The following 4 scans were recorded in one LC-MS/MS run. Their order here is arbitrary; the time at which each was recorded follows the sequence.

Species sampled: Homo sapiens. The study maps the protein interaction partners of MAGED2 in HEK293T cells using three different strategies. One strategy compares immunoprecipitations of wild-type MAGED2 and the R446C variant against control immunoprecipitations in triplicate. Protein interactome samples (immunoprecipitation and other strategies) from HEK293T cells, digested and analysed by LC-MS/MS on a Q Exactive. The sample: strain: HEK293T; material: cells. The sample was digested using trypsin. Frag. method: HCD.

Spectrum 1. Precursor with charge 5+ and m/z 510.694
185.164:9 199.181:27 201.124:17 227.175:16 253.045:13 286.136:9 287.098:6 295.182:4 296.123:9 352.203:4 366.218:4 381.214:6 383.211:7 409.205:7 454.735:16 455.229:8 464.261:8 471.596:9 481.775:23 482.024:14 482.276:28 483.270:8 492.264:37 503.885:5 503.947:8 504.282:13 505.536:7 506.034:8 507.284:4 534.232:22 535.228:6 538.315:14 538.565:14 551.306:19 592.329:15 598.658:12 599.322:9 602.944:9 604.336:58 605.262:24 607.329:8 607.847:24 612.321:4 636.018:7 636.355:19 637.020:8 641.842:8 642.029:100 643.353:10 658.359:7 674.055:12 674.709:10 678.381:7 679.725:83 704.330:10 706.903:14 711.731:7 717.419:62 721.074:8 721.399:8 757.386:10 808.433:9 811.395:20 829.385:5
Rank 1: NGDILLLNRQPTLHRPSIQAHR
ID confidence: confident, 99%
Not ruled out: none close
Identified fragments: int(IL-28) (199.18); int(SI) (201.12); int(IL) (227.18); b3 (287.10); y3 (383.21); y12^3 (471.60); int(RQPT) (483.27); parent-17^5 (507.28); y9^2 (551.31); y15^3 (604.34); y5-17 (607.33); y10^2 (607.85); y16^3 (642.03); y17^3 (679.73); y12^2 (706.90); y18^3 (717.42); y7 (808.43)
RT (min): 78.0

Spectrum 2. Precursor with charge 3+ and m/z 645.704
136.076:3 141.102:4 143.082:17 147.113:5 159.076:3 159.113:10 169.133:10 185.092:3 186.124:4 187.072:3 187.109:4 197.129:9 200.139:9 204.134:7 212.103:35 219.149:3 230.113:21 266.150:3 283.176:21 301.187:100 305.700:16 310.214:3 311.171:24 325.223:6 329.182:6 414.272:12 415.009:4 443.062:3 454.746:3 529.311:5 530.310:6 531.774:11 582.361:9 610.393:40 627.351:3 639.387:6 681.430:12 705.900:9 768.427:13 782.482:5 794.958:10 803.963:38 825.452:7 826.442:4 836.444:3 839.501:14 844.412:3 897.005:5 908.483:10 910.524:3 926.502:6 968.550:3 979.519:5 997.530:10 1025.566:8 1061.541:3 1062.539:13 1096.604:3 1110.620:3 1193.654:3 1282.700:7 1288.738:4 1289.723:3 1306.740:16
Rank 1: AASVPVKGSLGQ(+0.98)GTAPVLPGK
ID confidence: confident, 99%
Not ruled out: none close
Identified fragments: b2 (143.08); y1 (147.11); int(AS) (159.08); int(VP-28) (169.13); y2-18 (186.12); int(GQ(+0.98)) (187.07); y2-17 (187.11); int(VP) (197.13); y2 (204.13); b3-18 (212.10); b3 (230.11); y3-18 (283.18); y3 (301.19); y6^2 (305.70); int(PVL) (310.21); b4-18 (311.17); int(PVK) (325.22); b4 (329.18); y4 (414.27); int(PVKGSL) (582.36); y6 (610.39); y7 (681.43); y15^2 (705.90); y8 (782.48); y17-18^2 (794.96); y17^2 (803.96); y9 (839.50); y19^2 (897.01); y10 (968.55); y11 (1025.57); b12 (1096.60); y14 (1282.70)
RT (min): 79.6

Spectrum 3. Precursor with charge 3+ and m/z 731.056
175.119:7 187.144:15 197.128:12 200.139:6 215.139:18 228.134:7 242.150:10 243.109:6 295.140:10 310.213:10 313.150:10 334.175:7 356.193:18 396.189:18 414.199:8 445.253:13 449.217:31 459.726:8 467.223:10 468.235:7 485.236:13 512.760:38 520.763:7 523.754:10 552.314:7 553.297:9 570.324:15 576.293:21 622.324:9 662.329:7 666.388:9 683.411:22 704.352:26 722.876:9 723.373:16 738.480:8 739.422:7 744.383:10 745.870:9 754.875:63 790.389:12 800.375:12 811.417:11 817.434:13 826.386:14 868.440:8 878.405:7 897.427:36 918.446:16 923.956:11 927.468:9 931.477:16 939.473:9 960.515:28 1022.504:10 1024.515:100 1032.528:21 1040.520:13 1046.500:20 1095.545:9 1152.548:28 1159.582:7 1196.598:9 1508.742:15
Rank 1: ITLQNIPSQTAPGFTAEM(+15.99)KK
ID confidence: confident, 99%
Not ruled out: none close
Identified fragments: a2 (187.14); b2-18 (197.13); int(NI-28) (200.14); b2 (215.14); int(NI) (228.13); int(LQ) (242.15); int(QN) (243.11); int(PSQ-18) (295.14); b3-18 (310.21); int(PSQ) (313.15); int(LQN) (356.19); int(PSQT) (414.20); int(PSQTA) (485.24); y9^2 (512.76); b5-18 (552.31); b5-17 (553.30); b5 (570.32); y5 (622.32); b6-17 (666.39); b6 (683.41); y14-64^2 (722.88); y6 (723.37); y14-18^2 (745.87); y14^2 (754.88); y15^2 (811.42); y16^2 (868.44); y17-17^2 (923.96); y8 (927.47); y9-64 (960.52); y9 (1024.52); y10 (1095.55); y11 (1196.60); y14 (1508.74)
RT (min): 89.5

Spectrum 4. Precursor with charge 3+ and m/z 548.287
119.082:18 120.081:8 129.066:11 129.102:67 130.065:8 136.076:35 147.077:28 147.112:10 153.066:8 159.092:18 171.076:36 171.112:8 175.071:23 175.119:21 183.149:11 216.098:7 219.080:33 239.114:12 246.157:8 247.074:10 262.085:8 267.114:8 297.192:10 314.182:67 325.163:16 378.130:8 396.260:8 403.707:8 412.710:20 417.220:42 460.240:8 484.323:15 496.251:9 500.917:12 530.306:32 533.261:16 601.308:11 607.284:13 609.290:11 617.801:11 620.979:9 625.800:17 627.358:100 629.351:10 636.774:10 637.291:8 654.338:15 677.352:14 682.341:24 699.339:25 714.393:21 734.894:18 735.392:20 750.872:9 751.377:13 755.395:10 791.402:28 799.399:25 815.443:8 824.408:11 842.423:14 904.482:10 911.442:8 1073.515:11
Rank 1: SSPAKVEETSPLGNAR
ID confidence: confident, 99%
Not ruled out: none close
Identified fragments: a2 (147.08); b2 (175.07); y1 (175.12); y2 (246.16); int(PAK) (297.19); y6^2 (314.18); int(PAKV) (396.26); y4 (417.22); y5 (530.31); y6 (627.36); y13-18^2 (677.35); b7-17 (682.34); b14^2 (699.34); y7 (714.39); y14^2 (734.89); y14^2 iso1 (735.39); y8 (815.44); b9-18 (911.44); y10 (1073.52)
RT (min): 42.4